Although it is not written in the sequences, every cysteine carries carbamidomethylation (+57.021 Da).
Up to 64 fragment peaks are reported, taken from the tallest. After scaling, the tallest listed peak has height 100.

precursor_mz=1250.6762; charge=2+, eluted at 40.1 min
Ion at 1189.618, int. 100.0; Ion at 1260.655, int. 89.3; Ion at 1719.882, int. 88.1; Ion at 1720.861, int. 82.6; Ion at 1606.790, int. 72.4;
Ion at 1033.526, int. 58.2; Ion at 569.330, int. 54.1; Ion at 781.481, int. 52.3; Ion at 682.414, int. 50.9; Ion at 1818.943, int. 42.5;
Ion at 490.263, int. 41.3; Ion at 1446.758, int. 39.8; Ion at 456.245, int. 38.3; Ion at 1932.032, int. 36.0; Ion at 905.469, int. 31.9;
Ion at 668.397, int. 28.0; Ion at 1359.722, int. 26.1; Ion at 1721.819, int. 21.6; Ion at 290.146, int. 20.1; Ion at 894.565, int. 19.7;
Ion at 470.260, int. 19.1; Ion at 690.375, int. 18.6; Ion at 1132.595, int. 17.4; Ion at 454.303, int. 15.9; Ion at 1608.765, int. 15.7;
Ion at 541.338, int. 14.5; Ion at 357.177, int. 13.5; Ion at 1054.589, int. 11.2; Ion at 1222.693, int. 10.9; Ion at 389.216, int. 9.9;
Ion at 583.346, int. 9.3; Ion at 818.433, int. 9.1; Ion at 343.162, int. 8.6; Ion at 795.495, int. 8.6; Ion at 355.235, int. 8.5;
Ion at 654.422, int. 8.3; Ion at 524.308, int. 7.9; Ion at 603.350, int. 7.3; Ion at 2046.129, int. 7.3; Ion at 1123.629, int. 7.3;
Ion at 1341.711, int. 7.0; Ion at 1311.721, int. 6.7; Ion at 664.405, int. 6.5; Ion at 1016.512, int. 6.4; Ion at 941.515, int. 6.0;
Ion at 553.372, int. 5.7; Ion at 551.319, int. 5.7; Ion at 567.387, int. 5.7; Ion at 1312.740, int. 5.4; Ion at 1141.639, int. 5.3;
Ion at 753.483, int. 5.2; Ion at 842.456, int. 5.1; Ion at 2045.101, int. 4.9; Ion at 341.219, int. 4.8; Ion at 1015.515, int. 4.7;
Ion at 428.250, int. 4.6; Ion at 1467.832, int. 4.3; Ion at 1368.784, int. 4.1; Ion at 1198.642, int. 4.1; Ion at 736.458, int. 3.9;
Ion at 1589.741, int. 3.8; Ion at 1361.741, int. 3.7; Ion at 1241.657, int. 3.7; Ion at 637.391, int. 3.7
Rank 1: VLDGAILVLCSVAGVQSQSITVDR
Match confidence: near certain
Calculated mass: 2499.3367 Da; Matched intensity: 79%; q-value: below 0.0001; From protein: Elongation factor G 1 (fusA1, Q1D9P5); Residues: 101-124; Residues whose order the peaks leave open: V1-A5, D23-R24
Assignments: 290.146 is y2+; 355.235 is int GAIL; 357.177 is int LDGA; 389.216 is y3+; 428.250 is a5+; 456.245 is b5+; 490.263 is y4+; 541.338 is a6+; 551.319 is b6-H2O+; 569.330 is b6+; 603.350 is y5+; 654.422 is a7+; 664.405 is b7-H2O+; 682.414 is b7+; 690.375 is y6+; 753.483 is a8+; 781.481 is b8+; 818.433 is y7+; 894.565 is b9+; 905.469 is y8+; 1015.515 is y9-H2O+; 1016.512 is y9-NH3+; 1033.526 is y9+; 1054.589 is b10+; 1123.629 is b11-H2O+; 1132.595 is y10+; 1141.639 is b11+; 1189.618 is y11+; 1222.693 is b12-H2O+; 1241.657 is precursor-H2O++; 1260.655 is y12+; 1311.721 is b13+; 1341.711 is y13-H2O+; 1359.722 is y13+; 1446.758 is y14+; 1467.832 is b15+; 1589.741 is y15-NH3+; 1606.790 is y15+; 1719.882 is y16+; 1818.943 is y17+; 1932.032 is y18+; 2045.101 is y19+

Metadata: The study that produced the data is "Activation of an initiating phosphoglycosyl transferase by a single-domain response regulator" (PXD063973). The sample is from Myxococcus xanthus DK 1622. Peptides were produced with trypsin as the protease. Recorded with HCD fragmentation (instrument: Orbitrap Exploris 480).